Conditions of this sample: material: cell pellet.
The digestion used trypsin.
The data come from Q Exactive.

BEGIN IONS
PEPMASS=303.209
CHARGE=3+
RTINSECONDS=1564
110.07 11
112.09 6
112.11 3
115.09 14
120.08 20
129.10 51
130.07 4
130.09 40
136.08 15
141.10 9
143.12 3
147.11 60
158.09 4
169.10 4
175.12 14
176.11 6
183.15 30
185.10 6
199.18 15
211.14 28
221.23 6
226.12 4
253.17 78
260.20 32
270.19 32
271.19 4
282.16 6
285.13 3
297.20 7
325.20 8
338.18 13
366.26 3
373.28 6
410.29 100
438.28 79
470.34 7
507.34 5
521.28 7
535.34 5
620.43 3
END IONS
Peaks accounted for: 147.11 is y1 | 260.20 is y2 | 373.28 is y3 | 470.34 is y4 | 271.19 is y5^2 | 270.19 is b2 | 438.28 is b4 | 535.34 is b5 | 129.10 is y1-18 | 130.09 is y1-17 | 253.17 is b2-17 | 175.12 is b3-18^2 | 410.29 is a4 | 507.34 is a5 | 297.20 is precursor-18^3 | 141.10 is PA-28 internal | 169.10 is PA internal | 183.15 is PI-28 internal | 211.14 is PI internal | 325.20 is RPA internal | 112.09 is imm. R-17
Peptide call: IRPAPIIK
Estimated probability: 99%
PTMs: none
Intensity explained: 81%
Cleavages seen: 6 of 7
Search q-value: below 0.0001
Protein: 2-amino-4-hydroxy-6-hydroxymethyldihydropteridine pyrophosphokinase (folK, A0A0B7H164)
Location: 83-90
Order not shown by the fragments: I1-R2